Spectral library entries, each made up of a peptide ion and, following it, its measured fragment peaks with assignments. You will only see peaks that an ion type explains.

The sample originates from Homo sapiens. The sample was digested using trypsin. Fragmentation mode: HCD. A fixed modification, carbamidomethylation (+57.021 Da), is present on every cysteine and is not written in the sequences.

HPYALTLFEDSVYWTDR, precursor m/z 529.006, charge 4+
[102.056, 7%] imm E
[110.072, 9%] imm H
[120.081, 100%] imm F
[136.076, 93%] imm Y
[158.093, 3%] y(1)-NH3
[159.092, 36%] imm W
[175.119, 35%] y(1)
[187.144, 7%] LT-CO internal
[203.066, 3%] DS internal
[215.139, 3%] LT internal
[227.066, 8%] ED-H2O internal
[233.129, 6%] PY-CO internal
[233.165, 6%] LF-CO internal
[235.119, 30%] b(2)
[245.077, 6%] ED internal
[249.124, 17%] FE-CO internal
[261.124, 7%] PY internal
[261.160, 3%] LF internal
[277.119, 19%] FE internal
[280.627, 11%] y(4)-NH3(2+)
[290.146, 8%] y(2)
[332.161, 11%] PYA internal
[380.172, 19%] b(3)-H2O
[389.716, 6%] b(7)-H2O(2+)
[391.194, 57%] y(3)
[392.146, 13%] FED internal
[451.208, 6%] b(4)-H2O
[469.220, 20%] b(4)
[559.262, 3%] y(4)-H2O
[560.244, 5%] y(4)-NH3
[564.293, 6%] b(5)-H2O
[577.274, 87%] y(4)
[582.305, 17%] b(5)
[665.341, 26%] b(6)-H2O
[683.352, 23%] b(6)
[740.337, 61%] y(5)
[778.426, 20%] b(7)-H2O
[796.436, 27%] b(7)
[839.403, 6%] y(6)
[925.497, 6%] b(8)-H2O
[926.437, 8%] y(7)
[943.505, 10%] b(8)
[1041.468, 18%] y(8)
[1170.510, 7%] y(9)
[1256.595, 7%] b(11)-H2O
[1317.578, 3%] y(10)
Chance of being right: 0.99

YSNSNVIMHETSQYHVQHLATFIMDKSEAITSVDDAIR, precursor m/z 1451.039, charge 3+
[175.120, 27%] y(1)
[359.242, 95%] y(3)
[474.269, 100%] y(4)
[589.297, 19%] y(5)
[648.266, 20%] b(6)-NH3
[665.296, 22%] b(6)
[775.388, 18%] y(7)
[876.439, 33%] y(8)
[989.534, 21%] y(9)
[1009.953, 17%] b(17)(2+)
[1042.031, 18%] y(19)(2+)
[1046.478, 29%] b(9)
[1060.570, 30%] y(10)
[1078.481, 26%] b(18)(2+)
[1135.031, 27%] b(19)(2+)
[1170.543, 32%] b(20)(2+)
[1175.521, 27%] b(10)
[1189.612, 18%] y(11)
[1212.572, 25%] b(21)-NH3(2+)
[1276.650, 56%] y(12)
[1294.613, 22%] b(22)(2+)
[1351.154, 27%] b(23)(2+)
[1404.751, 72%] y(13)
[1445.026, 22%] prec-H2O(3+)
[1445.365, 85%] prec-NH3(3+)
[1474.176, 43%] b(25)(2+)
[1519.769, 23%] y(14)
[1520.778, 24%] y(14) 13C
[1650.805, 38%] y(15)
[1721.840, 18%] y(30)(2+)
[1722.339, 48%] y(30)(2+) 13C
[1763.895, 29%] y(16)
[1787.345, 18%] y(31)(2+)
[1791.804, 20%] b(15)
[1843.891, 18%] y(32)(2+)
[2083.046, 25%] y(19)
Chance of being right: 0.99

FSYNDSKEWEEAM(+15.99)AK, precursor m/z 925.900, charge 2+
[102.055, 4%] imm E
[120.081, 44%] imm F
[129.102, 76%] y(1)-H2O
[130.086, 20%] y(1)-NH3
[136.076, 100%] imm Y
[147.113, 31%] y(1)
[159.092, 11%] imm W
[207.113, 25%] a(2)
[216.134, 10%] SK internal
[217.098, 8%] b(2)-H2O
[218.150, 28%] y(2)
[223.108, 23%] SY-CO internal
[230.077, 8%] ND internal
[235.107, 16%] b(2)
[251.102, 9%] SY internal
[278.114, 14%] YN internal
[301.187, 18%] y(3)-CH4SO
[316.130, 4%] EW internal
[317.108, 9%] NDS internal
[365.185, 14%] y(3)
[372.224, 19%] y(4)-CH4SO
[380.159, 14%] b(3)-H2O
[393.141, 14%] YND internal
[436.221, 12%] y(4)
[445.175, 4%] EWE internal
[480.172, 8%] SYND internal
[501.267, 15%] y(5)-CH4SO
[565.268, 13%] y(5)
[627.241, 9%] b(5)
[630.307, 12%] y(6)-CH4SO
[816.390, 21%] y(7)-CH4SO
[880.380, 15%] y(7)
[893.896, 9%] prec-CH4SO(2+)
[945.435, 28%] y(8)-CH4SO
[953.393, 4%] b(8)-H2O
[954.391, 4%] b(8)-NH3
[1009.433, 12%] y(8)
[1073.527, 4%] y(9)-CH4SO
[1137.521, 4%] y(9)
[1160.558, 9%] y(10)-CH4SO
[1224.544, 4%] y(10)
[1275.583, 5%] y(11)-CH4SO
Chance of being right: 0.99

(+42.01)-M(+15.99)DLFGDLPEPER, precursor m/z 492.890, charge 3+
[120.081, 51%] imm F
[158.092, 2%] y(1)-NH3
[162.058, 9%] a(1)
[175.118, 39%] y(1)
[190.053, 81%] b(1)
[199.107, 26%] PE-CO internal
[201.123, 36%] DL-CO internal
[205.096, 5%] FG internal
[227.102, 28%] PE internal
[229.117, 13%] DL internal
[233.164, 12%] LF-CO internal
[241.081, 4%] b(2)-CH4SO
[261.159, 9%] LF internal
[287.067, 2%] b(2)-H2O
[304.162, 2%] y(2)
[305.079, 71%] b(2)
[305.151, 2%] y(5)-H2O(2+)
[314.157, 26%] y(5)(2+)
[320.123, 33%] FGD internal
[354.163, 3%] b(3)-CH4SO
[384.188, 10%] y(3)-NH3
[390.166, 16%] a(3)
[401.212, 100%] y(3)
[418.164, 29%] b(3)
[433.206, 3%] DLFG internal
[512.247, 3%] y(4)-H2O
[530.254, 11%] y(4)
[565.230, 3%] b(4)
[627.307, 97%] y(5)
[740.392, 11%] y(6)
[912.439, 10%] y(8)
Chance of being right: 0.99